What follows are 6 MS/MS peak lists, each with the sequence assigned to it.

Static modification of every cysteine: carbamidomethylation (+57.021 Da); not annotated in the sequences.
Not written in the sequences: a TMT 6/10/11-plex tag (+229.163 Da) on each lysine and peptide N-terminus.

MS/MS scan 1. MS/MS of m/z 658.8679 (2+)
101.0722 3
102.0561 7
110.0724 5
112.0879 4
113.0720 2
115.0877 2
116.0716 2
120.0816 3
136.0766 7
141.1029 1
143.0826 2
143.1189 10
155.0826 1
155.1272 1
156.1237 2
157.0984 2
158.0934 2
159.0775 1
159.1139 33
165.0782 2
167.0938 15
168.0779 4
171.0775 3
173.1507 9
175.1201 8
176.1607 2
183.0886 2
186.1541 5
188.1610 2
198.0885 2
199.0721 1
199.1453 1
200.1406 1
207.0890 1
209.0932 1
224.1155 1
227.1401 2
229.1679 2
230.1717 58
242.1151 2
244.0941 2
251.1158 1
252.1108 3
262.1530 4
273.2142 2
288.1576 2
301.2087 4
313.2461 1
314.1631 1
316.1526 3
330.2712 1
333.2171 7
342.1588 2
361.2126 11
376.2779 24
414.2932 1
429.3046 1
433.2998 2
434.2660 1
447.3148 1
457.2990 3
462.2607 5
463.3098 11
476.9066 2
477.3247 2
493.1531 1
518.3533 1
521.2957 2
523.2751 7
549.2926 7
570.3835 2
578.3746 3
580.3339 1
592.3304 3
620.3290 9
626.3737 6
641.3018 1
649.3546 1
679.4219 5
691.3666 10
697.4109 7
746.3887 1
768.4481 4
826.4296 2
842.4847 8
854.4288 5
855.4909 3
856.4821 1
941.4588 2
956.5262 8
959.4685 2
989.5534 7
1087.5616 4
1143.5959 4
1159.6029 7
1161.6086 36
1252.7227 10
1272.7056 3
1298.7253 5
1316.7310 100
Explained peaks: [(376.28, "y1 +K"), (463.31, "y2 +S"), (626.37, "y3 +Y"), (697.41, "y4 +A"), (768.45, "y5 +A"), (956.53, "y7 +TS"), (361.21, "b1 +M"), (462.26, "b2 +T"), (549.29, "b3 +S"), (620.33, "b4 +A"), (691.37, "b5 +A"), (854.43, "b6 +Y"), (941.46, "b7 +S"), (333.22, "a1"), (434.27, "a2"), (521.30, "a3"), (592.33, "a4"), (1316.73, "precursor"), (136.08, "Imm-Y"), (230.17, "tag ion")]
Peptide call: MTSAAYSK
ID confidence: 0.99
Not ruled out: none
Chemical formula: C52[13C]8H99N11[15N]2O17S | Error: +0.1 ppm | Bonds covered: 7 of 7

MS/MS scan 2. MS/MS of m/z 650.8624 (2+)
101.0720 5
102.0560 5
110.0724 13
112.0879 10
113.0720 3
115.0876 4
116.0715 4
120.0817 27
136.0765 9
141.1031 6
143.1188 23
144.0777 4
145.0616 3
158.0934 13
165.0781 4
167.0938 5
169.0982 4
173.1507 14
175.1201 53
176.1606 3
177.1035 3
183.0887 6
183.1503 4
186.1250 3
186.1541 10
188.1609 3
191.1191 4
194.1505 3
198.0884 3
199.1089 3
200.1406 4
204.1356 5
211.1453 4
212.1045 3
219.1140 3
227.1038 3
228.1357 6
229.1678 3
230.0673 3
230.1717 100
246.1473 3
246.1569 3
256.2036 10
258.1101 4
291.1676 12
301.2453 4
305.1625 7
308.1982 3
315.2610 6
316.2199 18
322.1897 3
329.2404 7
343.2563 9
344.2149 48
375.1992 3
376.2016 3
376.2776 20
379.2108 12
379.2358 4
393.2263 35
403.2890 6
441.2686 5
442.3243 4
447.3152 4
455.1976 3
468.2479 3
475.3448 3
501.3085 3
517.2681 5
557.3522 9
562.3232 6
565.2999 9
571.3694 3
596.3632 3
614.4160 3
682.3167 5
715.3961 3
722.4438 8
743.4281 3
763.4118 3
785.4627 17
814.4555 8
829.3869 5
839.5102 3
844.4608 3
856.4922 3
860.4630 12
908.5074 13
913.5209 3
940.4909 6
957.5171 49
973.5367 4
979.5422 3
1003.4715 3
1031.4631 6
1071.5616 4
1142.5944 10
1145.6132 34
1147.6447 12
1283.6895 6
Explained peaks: [(175.12, "y1 +R"), (322.19, "y2 +F"), (393.23, "y3 +A"), (763.41, "y7"), (860.46, "y8 +P"), (957.52, "y9 +P"), (344.21, "b1 +N"), (441.27, "b2 +P"), (722.44, "b5 +PLA"), (908.51, "b7 +AD"), (979.54, "b8 +A"), (158.09, "y1-NH3"), (305.16, "y2-NH3"), (376.20, "y3-NH3"), (940.49, "y9-NH3"), (316.22, "a1"), (258.11, "int AAD"), (308.20, "int PPL"), (379.24, "int PPLA"), (468.25, "int PLAAD"), (565.30, "int PPLAAD"), (112.09, "Imm-R-NH3"), (120.08, "Imm-F"), (230.17, "tag ion")]
Peptide call: NPPLAADAFR
ID confidence: 0.99
Not ruled out: none
Chemical formula: C56[13C]4H94N15[15N]O16 | Error: -2.7 ppm | Bonds covered: 7 of 9

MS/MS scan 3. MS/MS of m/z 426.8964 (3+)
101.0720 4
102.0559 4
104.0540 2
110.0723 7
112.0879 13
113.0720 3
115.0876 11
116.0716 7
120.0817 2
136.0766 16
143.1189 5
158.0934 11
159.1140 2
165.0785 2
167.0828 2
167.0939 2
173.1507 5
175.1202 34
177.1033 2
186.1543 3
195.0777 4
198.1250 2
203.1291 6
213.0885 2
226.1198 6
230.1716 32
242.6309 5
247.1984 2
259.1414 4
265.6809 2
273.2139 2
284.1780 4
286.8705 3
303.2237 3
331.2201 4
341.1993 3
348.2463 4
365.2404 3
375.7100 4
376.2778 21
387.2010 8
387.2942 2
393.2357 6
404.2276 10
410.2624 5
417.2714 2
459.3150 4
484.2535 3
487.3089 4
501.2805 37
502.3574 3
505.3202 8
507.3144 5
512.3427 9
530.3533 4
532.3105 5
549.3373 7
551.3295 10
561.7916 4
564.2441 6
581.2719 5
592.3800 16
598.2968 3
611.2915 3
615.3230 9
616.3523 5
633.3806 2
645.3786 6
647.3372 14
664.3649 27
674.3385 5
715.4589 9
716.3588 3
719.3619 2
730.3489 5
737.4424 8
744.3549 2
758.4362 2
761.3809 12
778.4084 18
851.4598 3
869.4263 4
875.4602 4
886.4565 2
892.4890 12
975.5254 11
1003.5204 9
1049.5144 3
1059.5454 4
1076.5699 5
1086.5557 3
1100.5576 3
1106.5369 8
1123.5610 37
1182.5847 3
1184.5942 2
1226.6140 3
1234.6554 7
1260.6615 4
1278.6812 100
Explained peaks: [(175.12, "y1 +R"), (404.23, "y3 +QT"), (501.28, "y4 +P"), (615.32, "y5 +N"), (730.35, "y6 +D"), (886.46, "y7 +R"), (393.24, "b1 +Y"), (549.34, "b2 +R"), (664.36, "b3 +D"), (778.41, "b4 +N"), (875.46, "b5 +P"), (1003.52, "b6 +Q"), (158.09, "y1-NH3"), (259.14, "y2-NH3"), (387.20, "y3-NH3"), (484.25, "y4-NH3"), (242.63, "y4-NH3++"), (598.30, "y5-NH3"), (869.43, "y7-NH3"), (532.31, "b2-NH3"), (647.34, "b3-NH3"), (761.38, "b4-NH3"), (1086.56, "b7-H2O"), (365.24, "a1"), (975.53, "a6"), (1278.68, "precursor"), (101.07, "Imm-Q"), (112.09, "Imm-R-NH3"), (136.08, "Imm-Y"), (230.17, "tag ion")]
Peptide call: YRDNPQTR
ID confidence: 0.99
Not ruled out: none
Chemical formula: C51[13C]4H88N17[15N]O17 | Error: -0.4 ppm | Bonds covered: 7 of 7

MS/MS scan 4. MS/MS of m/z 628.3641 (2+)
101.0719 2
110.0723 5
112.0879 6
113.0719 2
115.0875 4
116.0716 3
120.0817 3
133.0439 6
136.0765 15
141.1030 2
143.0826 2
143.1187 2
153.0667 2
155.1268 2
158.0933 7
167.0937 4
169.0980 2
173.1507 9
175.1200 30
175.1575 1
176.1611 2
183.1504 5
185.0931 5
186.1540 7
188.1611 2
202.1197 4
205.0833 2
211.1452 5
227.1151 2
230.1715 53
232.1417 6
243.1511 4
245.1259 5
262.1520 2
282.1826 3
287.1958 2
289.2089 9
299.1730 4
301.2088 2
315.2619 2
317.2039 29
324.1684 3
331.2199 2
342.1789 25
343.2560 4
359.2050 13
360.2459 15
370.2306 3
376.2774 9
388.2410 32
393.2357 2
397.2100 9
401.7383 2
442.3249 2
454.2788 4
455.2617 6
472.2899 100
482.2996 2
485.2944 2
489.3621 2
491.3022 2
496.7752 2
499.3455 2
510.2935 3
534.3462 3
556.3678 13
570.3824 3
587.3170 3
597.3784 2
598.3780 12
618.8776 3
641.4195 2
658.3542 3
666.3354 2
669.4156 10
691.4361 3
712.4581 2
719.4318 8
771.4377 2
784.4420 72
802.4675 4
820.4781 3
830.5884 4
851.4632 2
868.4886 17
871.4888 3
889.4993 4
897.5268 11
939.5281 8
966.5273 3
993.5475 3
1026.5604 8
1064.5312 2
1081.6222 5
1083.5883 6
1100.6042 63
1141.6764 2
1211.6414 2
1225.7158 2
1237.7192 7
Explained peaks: [(175.12, "y1 +R"), (262.15, "y2 +S"), (359.21, "y3 +P"), (472.29, "y4 +L"), (587.32, "y5 +D"), (658.35, "y6 +A"), (771.44, "y7 +L"), (868.49, "y8 +P"), (939.53, "y9 +A"), (317.20, "b1 +S"), (388.24, "b2 +A"), (485.29, "b3 +P"), (598.38, "b4 +L"), (669.42, "b5 +A"), (784.44, "b6 +D"), (897.53, "b7 +L"), (1081.62, "b9 +PS"), (158.09, "y1-NH3"), (245.13, "y2-NH3"), (342.18, "y3-NH3"), (454.28, "y4-H2O"), (455.26, "y4-NH3"), (851.46, "y8-NH3"), (370.23, "b2-H2O"), (289.21, "a1"), (360.25, "a2"), (570.38, "a4"), (641.42, "a5"), (141.10, "int AP-CO"), (169.10, "int AP"), (183.15, "int PL-CO"), (185.09, "int PS"), (211.15, "int PL"), (282.18, "int APL"), (397.21, "int PLAD"), (510.29, "int PLADL"), (112.09, "Imm-R-NH3"), (230.17, "tag ion")]
Peptide call: SAPLADLPSR
ID confidence: 0.99
Not ruled out: none
Chemical formula: C52[13C]4H95N14[15N]O17 | Error: +0.1 ppm | Bonds covered: 9 of 9

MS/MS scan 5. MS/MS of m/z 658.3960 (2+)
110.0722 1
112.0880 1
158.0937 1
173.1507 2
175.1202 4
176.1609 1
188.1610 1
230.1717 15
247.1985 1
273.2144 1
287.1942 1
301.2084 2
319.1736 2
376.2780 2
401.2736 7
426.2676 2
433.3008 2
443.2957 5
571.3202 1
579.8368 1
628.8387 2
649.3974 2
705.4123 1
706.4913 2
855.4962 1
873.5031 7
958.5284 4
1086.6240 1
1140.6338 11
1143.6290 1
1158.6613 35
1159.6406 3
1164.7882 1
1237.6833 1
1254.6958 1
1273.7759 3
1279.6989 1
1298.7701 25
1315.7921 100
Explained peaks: [(376.28, "y1 +K"), (433.30, "y2 +G"), (705.41, "y6"), (873.50, "y8 +PA"), (287.19, "b1 +G"), (443.30, "b2 +R"), (855.50, "y8-H2O"), (426.27, "b2-NH3"), (649.40, "precursor-H2O++"), (1315.79, "precursor"), (112.09, "Imm-R-NH3"), (230.17, "tag ion")]
Peptide call: GRPAGSGAGK
ID confidence: 0.90
Not ruled out: none
Chemical formula: C50[13C]8H100N16[15N]2O16 | Error: +0.1 ppm | Bonds covered: 5 of 9

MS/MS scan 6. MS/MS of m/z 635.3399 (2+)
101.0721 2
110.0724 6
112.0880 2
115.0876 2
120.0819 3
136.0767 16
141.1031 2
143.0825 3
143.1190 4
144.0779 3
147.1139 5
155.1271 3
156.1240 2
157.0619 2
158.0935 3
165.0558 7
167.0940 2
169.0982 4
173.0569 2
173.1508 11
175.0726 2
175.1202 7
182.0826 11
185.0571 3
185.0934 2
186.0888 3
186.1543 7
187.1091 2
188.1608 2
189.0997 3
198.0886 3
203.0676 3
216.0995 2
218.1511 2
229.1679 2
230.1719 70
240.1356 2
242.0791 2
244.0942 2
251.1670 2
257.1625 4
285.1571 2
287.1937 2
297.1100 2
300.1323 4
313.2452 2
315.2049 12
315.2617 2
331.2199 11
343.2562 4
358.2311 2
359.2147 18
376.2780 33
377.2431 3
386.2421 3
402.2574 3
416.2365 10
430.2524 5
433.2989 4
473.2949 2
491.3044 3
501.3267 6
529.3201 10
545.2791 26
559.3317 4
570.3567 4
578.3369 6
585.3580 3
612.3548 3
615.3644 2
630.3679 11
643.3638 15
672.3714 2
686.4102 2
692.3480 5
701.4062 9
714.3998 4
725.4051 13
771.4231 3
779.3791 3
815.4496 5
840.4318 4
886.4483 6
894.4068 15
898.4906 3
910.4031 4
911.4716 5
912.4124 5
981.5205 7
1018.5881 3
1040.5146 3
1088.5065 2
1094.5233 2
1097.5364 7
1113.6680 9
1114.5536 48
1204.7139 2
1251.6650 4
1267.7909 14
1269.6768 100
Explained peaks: [(376.28, "y1 +K"), (491.30, "y2 +D"), (578.34, "y3 +S"), (725.41, "y4 +F"), (840.43, "y5 +D"), (911.47, "y6 +A"), (359.21, "b1 +E"), (430.25, "b2 +A"), (545.28, "b3 +D"), (692.35, "b4 +F"), (779.38, "b5 +S"), (894.41, "b6 +D"), (473.29, "y2-H2O"), (331.22, "a1"), (402.26, "a2"), (1269.68, "precursor"), (120.08, "Imm-F"), (230.17, "tag ion")]
Peptide call: EADFSDK
ID confidence: 0.99
Not ruled out: none
Chemical formula: C50[13C]8H90N10[15N]2O19 | Error: -0.1 ppm | Bonds covered: 6 of 6

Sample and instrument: The origin of the sample is Cupriavidus necator H16. Digest: trypsin. These spectra were measured on Q Exactive. Multiply charged fragments may be listed at their singly charged m/z, since the data were charge-deconvoluted.